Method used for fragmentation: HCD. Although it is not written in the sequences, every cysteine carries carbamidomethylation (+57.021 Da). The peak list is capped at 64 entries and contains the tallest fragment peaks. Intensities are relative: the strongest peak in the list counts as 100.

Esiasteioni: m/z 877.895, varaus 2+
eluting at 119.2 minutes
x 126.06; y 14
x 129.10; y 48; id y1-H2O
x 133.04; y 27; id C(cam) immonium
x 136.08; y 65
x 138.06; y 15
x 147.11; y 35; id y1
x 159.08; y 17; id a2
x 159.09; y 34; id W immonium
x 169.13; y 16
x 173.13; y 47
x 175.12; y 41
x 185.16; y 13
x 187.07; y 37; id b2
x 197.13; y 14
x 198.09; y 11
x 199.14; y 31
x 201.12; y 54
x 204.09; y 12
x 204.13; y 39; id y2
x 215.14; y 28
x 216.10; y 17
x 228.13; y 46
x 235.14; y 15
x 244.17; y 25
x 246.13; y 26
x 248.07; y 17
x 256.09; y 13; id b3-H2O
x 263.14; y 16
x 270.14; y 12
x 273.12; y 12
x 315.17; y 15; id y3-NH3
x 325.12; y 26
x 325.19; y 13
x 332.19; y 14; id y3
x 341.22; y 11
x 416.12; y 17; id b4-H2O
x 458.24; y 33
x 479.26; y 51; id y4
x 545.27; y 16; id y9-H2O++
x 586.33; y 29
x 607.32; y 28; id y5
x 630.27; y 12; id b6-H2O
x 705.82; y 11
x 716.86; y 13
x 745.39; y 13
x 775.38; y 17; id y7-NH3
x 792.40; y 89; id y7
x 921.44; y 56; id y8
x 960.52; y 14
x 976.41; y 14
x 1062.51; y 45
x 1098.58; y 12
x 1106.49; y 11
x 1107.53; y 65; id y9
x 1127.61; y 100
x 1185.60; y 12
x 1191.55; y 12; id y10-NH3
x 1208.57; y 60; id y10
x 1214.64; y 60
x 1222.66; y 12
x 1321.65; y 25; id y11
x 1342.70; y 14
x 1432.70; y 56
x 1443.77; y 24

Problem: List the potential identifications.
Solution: DASCLTWEGQQFQGK (confidence 99%)